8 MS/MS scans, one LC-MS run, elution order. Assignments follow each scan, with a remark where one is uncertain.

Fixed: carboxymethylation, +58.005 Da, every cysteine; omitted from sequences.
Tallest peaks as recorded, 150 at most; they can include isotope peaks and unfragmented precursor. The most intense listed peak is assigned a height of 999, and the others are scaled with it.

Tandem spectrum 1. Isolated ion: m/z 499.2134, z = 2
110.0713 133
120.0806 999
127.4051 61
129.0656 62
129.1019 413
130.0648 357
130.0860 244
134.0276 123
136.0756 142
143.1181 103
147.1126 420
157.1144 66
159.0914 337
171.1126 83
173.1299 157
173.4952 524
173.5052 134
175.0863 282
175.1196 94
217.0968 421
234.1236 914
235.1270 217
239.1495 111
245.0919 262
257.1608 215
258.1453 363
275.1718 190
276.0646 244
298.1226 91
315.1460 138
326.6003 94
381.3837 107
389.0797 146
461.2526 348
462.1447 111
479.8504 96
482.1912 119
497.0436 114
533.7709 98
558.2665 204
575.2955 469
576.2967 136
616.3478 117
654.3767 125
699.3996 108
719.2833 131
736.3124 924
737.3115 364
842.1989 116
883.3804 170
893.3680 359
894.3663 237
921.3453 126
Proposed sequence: NFCNWQK
Est. probability: 99%
Not ruled out: none found
Modifications: only the fixed ones; Explained intensity: 61%; Protein match: A disintegrin and metalloproteinase with thrombospondin motifs 1 (ADAMTS1, Q9UHI8)
Fragment assignments: y1 +K 147.1126, y2 +Q 275.1718, y3 +W 461.2526, y4 +N 575.2955, y5 +C 736.3124, y6 +F 883.3804, y1-H2O 129.1019, y1-NH3 130.0860, y2-H2O 257.1608, y2-NH3 258.1453, y4-NH3 558.2665, y5-NH3 719.2833, b2-NH3 245.0919, a2 234.1236, internal CN 276.0646, internal WQ 315.1460, internal CNW 462.1447, immonium F 120.0806, immonium W 159.0914, a2 isotope 235.1270, y4 isotope 576.2967, y5 isotope 737.3115

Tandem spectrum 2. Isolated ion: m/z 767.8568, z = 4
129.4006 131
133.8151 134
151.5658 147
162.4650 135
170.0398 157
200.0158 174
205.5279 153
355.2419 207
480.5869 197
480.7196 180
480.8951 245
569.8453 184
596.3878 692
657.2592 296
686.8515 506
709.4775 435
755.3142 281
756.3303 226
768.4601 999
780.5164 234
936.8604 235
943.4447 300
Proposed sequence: RLAALALASSENSSSTPEECEEM(ox)SEKPK
Est. probability: 60%
Not ruled out: other - 40%
Fragment assignments: y12++ 755.3142, b6 596.3878, b7 +L 709.4775, b7++ 355.2419, b8 +A 780.5164

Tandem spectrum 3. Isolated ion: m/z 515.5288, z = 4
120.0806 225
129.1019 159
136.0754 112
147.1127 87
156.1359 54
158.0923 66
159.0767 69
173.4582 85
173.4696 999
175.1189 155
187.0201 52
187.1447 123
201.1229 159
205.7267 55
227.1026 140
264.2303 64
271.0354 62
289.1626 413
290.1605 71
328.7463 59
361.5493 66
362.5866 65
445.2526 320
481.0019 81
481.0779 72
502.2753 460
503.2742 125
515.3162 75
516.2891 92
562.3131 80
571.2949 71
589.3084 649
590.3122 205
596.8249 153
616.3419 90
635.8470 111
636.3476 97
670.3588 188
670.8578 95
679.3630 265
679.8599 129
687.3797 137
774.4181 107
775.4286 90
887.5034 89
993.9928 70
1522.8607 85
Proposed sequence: VRVEKDPELGFSISGGVGGR
Est. probability: 90%
Not ruled out: none found
Modifications: none; Explained intensity: 54%; Protein match: Erbin (ERBIN, Q96RT1)
Fragment assignments: y1 +R 175.1189, y3 +GG 289.1626, y5 +GV 445.2526, y6 +G 502.2753, y7 +S 589.3084, b10++ 562.3131, b11++ +F 635.8470, b12++ +S 679.3630, y1-NH3 158.0923, y7-H2O 571.2949, b2-NH3++ 120.0806, b12-H2O++ 670.3588, internal SI 201.1229, internal PE 227.1026, y6 isotope 503.2742, y7 isotope 590.3122, b11++ isotope 636.3476, b12-H2O++ isotope 670.8578, b12++ isotope 679.8599

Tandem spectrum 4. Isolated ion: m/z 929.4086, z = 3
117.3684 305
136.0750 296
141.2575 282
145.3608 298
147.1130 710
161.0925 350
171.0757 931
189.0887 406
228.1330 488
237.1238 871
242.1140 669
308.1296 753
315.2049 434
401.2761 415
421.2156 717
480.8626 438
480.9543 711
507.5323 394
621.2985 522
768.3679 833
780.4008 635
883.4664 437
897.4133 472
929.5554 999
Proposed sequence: TSAAQAIHPGCGFLSENM(ox)EFAELCK
Est. probability: 90%
Not ruled out: none found
Modifications: oxidation on M18; Explained intensity: 52%; Protein match: Methylcrotonoyl-CoA carboxylase subunit alpha, mitochondrial (MCCC1, Q96RQ3)
Fragment assignments: y1 +K 147.1130, y2 +C 308.1296, y3 +L 421.2156, y5 +AE 621.2985, y6 +F 768.3679, y7 +E 897.4133, b2 +TS 189.0887, b8 780.4008, b2-H2O 171.0757, b3-H2O 242.1140, a2 161.0925

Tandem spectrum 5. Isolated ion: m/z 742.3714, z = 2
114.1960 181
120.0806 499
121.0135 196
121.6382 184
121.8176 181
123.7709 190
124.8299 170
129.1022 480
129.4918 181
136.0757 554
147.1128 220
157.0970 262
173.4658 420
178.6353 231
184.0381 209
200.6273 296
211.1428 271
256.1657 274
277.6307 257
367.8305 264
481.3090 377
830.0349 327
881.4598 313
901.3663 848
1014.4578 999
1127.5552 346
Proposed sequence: GVVTLLSDYEVCK
Est. probability: 90%
Not ruled out: none found
Modifications: only the fixed ones; Explained intensity: 30%; Protein match: mRNA turnover protein 4 homolog (MRTO4, Q9UKD2)
Fragment assignments: y1 +K 147.1128, y7 901.3663, b2 +GV 157.0970, b3 +V 256.1657, a2 129.1022, immonium Y 136.0757

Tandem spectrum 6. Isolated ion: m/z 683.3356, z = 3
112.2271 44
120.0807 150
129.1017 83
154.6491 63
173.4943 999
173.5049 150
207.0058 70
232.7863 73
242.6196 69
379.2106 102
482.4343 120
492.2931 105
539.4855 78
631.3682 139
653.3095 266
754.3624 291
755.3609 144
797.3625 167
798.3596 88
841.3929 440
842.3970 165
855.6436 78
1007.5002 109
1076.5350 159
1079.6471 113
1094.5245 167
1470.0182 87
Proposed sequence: SGVDGPHFPLSLSTCLFGR
Est. probability: 90%
Not ruled out: none found
Modifications: only the fixed ones; Explained intensity: 52%; Protein match: Proliferation marker protein Ki-67 (MKI67, P46013)
Fragment assignments: y3 +FGR 379.2106, y4 +L 492.2931, y5 +C 653.3095, y6 +T 754.3624, y7 +S 841.3929, b8 797.3625, b10 +PL 1007.5002, b11 +S 1094.5245, b11-H2O 1076.5350, immonium F 120.0807, y6 isotope 755.3609, b8 isotope 798.3596, y7 isotope 842.3970

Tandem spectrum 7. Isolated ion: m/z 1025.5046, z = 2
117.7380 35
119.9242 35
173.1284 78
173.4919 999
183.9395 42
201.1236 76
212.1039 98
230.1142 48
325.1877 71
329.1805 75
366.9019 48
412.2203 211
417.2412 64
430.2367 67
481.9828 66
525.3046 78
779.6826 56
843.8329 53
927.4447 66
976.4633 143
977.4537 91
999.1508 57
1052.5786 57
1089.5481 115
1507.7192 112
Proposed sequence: SIQTICSGLLTDVEDQAAK
Est. probability: 90%
Not ruled out: none found
Modifications: only the fixed ones; Explained intensity: 36%; Protein match: Lysine-specific demethylase RSBN1L (RSBN1L, Q6PCB5)
Fragment assignments: y4 417.2412, y9 976.4633, y10 +L 1089.5481, y14 1507.7192, b2 +SI 201.1236, b3 +Q 329.1805, b4 +T 430.2367, b4-H2O 412.2203, b5-H2O 525.3046, a2 173.1284

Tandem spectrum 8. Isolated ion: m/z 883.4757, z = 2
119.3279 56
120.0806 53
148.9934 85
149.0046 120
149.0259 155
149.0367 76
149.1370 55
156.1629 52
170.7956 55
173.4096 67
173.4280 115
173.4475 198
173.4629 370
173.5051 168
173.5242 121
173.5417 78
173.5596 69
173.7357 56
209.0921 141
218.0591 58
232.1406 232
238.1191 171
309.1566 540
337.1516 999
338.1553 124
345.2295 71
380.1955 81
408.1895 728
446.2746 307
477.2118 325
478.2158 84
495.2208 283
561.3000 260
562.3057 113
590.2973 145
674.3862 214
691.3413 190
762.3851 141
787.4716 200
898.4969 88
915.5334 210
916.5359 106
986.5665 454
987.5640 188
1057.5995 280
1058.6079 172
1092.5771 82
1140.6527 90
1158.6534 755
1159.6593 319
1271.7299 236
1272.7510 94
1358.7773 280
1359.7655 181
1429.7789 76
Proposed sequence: (pyro)-QPGAASLTAAQLLDTLGR
Est. probability: 99%
Not ruled out: none found
Modifications: cyclisation to pyroglutamate on the N-terminus; Explained intensity: 79%; Protein match: Protein FAM83H (FAM83H, Q6ZRV2)
Fragment assignments: y2 +GR 232.1406, y3 +L 345.2295, y4 +T 446.2746, y5 +D 561.3000, y6 +L 674.3862, y7 +L 787.4716, y8 +Q 915.5334, y9 +A 986.5665, y10 +A 1057.5995, y11 +T 1158.6534, y12 +L 1271.7299, y13 +S 1358.7773, b2 +(pyro)-QP 209.0921, b4 +GA 337.1516, b5 +A 408.1895, b6 +S 495.2208, b12 1092.5771, y8-NH3 898.4969, y11-H2O 1140.6527, b6-H2O 477.2118, b7-H2O 590.2973, b8-H2O 691.3413, b9-H2O 762.3851, a3 238.1191, a4 309.1566, a5 380.1955, b4 isotope 338.1553, b6-H2O isotope 478.2158, y5 isotope 562.3057, y8 isotope 916.5359, y9 isotope 987.5640, y10 isotope 1058.6079, y11 isotope 1159.6593

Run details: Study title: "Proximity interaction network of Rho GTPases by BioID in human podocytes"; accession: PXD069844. The sample is from Homo sapiens. Doxycycline-induced BirA-Rho GTPase, 50 uM biotin 16 h, RIPA lysis, streptavidin pulldown, gel stacking band, trypsin digestion, nanoLC 3 h gradient, Orbitrap Fusion HCD, Mascot search. Sample conditions: material: immortalized podocytes, streptavidin pulldown. Protease used: trypsin. Spectra from Orbitrap Fusion.